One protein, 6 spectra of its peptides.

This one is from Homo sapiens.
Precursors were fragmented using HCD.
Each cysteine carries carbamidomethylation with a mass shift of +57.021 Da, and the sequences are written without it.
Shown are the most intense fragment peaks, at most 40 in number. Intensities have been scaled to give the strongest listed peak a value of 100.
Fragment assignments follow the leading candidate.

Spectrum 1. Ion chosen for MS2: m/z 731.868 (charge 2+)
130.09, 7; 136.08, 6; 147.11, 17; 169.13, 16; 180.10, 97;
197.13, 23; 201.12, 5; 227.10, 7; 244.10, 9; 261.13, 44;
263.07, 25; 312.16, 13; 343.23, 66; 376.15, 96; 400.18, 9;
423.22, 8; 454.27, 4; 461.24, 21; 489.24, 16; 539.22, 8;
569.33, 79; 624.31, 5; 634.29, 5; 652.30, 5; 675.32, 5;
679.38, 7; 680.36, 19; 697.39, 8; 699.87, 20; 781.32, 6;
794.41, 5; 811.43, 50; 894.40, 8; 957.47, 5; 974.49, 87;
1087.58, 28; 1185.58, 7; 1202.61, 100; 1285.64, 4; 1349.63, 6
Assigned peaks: {"130.09": "y1-NH3", "136.08": "imm. Y", "147.11": "y1", "197.13": "b2-CH4SO", "227.10": "internal-PE", "261.13": "b2", "263.07": "internal-M[Oxidation]D", "312.16": "b3-CH4SO", "343.23": "y3", "376.15": "b3", "423.22": "internal-PEPV", "454.27": "y4-H2O", "461.24": "a4", "489.24": "b4", "539.22": "internal-M[Oxidation]DLY", "569.33": "y5", "624.31": "a5", "634.29": "b5-H2O", "652.30": "b5", "675.32": "y11 2+", "679.38": "y6-H2O", "680.36": "y6-NH3", "697.39": "y6", "699.87": "prec-CH4SO 2+", "794.41": "y7-NH3", "811.43": "y7", "894.40": "b7", "957.47": "y8-NH3", "974.49": "y8", "1087.58": "y9", "1185.58": "y10-NH3", "1202.61": "y10", "1285.64": "y11-CH4SO"}
Interpretation: IM[Oxidation]DLYNQPEPVK [confident]

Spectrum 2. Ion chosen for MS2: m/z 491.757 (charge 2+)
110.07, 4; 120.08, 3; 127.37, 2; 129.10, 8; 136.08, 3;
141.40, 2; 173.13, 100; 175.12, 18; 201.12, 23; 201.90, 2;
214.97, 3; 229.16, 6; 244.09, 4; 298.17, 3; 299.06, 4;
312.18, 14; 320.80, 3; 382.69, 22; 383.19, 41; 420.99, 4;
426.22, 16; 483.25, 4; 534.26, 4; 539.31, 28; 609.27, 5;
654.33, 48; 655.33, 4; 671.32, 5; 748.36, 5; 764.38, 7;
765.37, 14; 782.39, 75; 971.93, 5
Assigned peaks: {"110.07": "imm. H", "173.13": "a2", "175.12": "y1", "201.12": "b2", "244.09": "internal-QD", "312.18": "y2", "382.69": "y6-H2O 2+", "383.19": "y6-NH3 2+", "426.22": "y3", "483.25": "prec-NH3 2+", "539.31": "y4", "654.33": "y5", "764.38": "y6-H2O", "765.37": "y6-NH3", "782.39": "y6"}
Interpretation: SIQDINHR [confident]

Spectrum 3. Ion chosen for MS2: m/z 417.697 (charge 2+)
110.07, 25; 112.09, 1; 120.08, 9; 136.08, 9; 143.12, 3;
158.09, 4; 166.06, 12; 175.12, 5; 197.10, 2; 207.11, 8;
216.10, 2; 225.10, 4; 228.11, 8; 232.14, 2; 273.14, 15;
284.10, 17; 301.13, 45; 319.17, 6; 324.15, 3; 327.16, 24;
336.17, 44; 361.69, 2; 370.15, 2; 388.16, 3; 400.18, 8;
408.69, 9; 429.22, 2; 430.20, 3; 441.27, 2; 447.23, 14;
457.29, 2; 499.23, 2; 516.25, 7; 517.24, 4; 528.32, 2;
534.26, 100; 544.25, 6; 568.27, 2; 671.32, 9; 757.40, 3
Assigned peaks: {"110.07": "imm. H", "112.09": "imm. R-NH3", "136.08": "imm. Y", "158.09": "y1-NH3", "175.12": "y1", "197.10": "internal-HS-CO", "216.10": "internal-SQ", "225.10": "internal-HS", "232.14": "y2", "273.14": "a2", "301.13": "b2", "319.17": "y3", "327.16": "y6-H2O 2+", "336.17": "y6 2+", "370.15": "b3-H2O", "388.16": "b3", "408.69": "prec-H2O 2+", "429.22": "y4-H2O", "430.20": "y4-NH3", "447.23": "y4", "516.25": "y5-H2O", "517.24": "y5-NH3", "534.26": "y5", "671.32": "y6"}
Interpretation: YHSQSGR [confident]

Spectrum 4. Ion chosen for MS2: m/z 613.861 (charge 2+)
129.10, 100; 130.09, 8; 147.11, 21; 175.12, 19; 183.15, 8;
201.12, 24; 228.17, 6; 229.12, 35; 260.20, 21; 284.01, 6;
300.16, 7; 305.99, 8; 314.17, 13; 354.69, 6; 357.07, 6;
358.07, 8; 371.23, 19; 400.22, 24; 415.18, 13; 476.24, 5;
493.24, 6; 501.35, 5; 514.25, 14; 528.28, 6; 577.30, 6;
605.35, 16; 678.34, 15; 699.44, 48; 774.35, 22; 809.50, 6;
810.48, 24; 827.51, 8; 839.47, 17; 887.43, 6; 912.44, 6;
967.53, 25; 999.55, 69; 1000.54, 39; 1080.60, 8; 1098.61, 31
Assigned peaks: {"129.10": "y1-H2O", "130.09": "y1-NH3", "147.11": "y1", "228.17": "b2", "260.20": "y2", "354.69": "b7-H2O 2+", "371.23": "y3-NH3", "400.22": "b4", "501.35": "y4", "528.28": "b5", "605.35": "prec-NH3 2+", "699.44": "y6", "809.50": "y7-H2O", "810.48": "y7-NH3", "827.51": "y7", "839.47": "b8", "967.53": "b9", "999.55": "y9", "1080.60": "b10", "1098.61": "y10"}
Interpretation: KVGDQPTLQLK [confident]

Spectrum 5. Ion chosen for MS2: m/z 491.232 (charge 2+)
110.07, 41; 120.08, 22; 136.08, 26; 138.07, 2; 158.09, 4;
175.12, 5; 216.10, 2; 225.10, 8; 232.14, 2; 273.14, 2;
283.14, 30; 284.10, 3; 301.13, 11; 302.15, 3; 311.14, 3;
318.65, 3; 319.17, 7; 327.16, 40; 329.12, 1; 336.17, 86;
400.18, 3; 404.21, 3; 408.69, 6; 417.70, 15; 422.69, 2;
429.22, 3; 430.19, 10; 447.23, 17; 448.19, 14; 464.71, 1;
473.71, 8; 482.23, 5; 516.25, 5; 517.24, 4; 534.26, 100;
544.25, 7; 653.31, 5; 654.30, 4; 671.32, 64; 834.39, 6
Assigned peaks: {"110.07": "imm. H", "120.08": "imm. F", "136.08": "imm. Y", "158.09": "y1-NH3", "175.12": "y1", "216.10": "internal-SQ", "225.10": "internal-HS", "232.14": "y2", "273.14": "internal-YH-CO", "283.14": "a2", "301.13": "internal-YH", "302.15": "y3-NH3", "311.14": "b2", "319.17": "y3", "327.16": "y6-H2O 2+", "336.17": "y6 2+", "408.69": "y7-H2O 2+", "417.70": "y7 2+", "429.22": "y4-H2O", "430.19": "b3-H2O", "447.23": "y4", "448.19": "b3", "482.23": "prec-H2O 2+", "516.25": "y5-H2O", "517.24": "y5-NH3", "534.26": "y5", "653.31": "y6-H2O", "654.30": "y6-NH3", "671.32": "y6", "834.39": "y7"}
Interpretation: FYHSQSGR [confident]

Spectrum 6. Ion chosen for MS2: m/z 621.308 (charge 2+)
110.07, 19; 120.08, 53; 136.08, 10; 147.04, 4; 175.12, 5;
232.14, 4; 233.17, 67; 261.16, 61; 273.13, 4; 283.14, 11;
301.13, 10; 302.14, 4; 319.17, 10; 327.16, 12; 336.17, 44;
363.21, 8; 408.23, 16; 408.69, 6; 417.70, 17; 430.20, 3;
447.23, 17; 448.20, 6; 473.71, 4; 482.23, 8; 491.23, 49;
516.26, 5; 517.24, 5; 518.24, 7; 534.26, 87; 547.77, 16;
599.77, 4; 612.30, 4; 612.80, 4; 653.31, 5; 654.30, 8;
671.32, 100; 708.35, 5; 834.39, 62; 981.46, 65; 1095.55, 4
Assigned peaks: {"110.07": "imm. H", "120.08": "imm. F", "136.08": "imm. Y", "175.12": "y1", "232.14": "y2", "233.17": "a2", "261.16": "b2", "273.13": "internal-YH-CO", "301.13": "internal-YH", "302.14": "y3-NH3", "319.17": "y3", "327.16": "y6-H2O 2+", "336.17": "y6 2+", "408.23": "b3", "408.69": "y7-H2O 2+", "417.70": "y7 2+", "447.23": "y4", "448.20": "internal-FYH", "482.23": "y8-H2O 2+", "491.23": "y8 2+", "516.26": "y5-H2O", "517.24": "y5-NH3", "534.26": "y5", "547.77": "y9 2+", "612.30": "prec-H2O 2+", "612.80": "prec-NH3 2+", "653.31": "y6-H2O", "654.30": "y6-NH3", "671.32": "y6", "708.35": "b5", "834.39": "y7", "981.46": "y8"}
Interpretation: FLFYHSQSGR [confident]

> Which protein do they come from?
Interleukin-36 alpha (IL36A, Q9UHA7).

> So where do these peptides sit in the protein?
SIQDINHR (14-21), KVGDQPTLQLK (78-88), IMDLYNQPEPVK (92-103), FLFYHSQSGR (105-114), FYHSQSGR (107-114), YHSQSGR (108-114).

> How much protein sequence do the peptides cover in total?
Out of 158 residues, 41; that is 26%.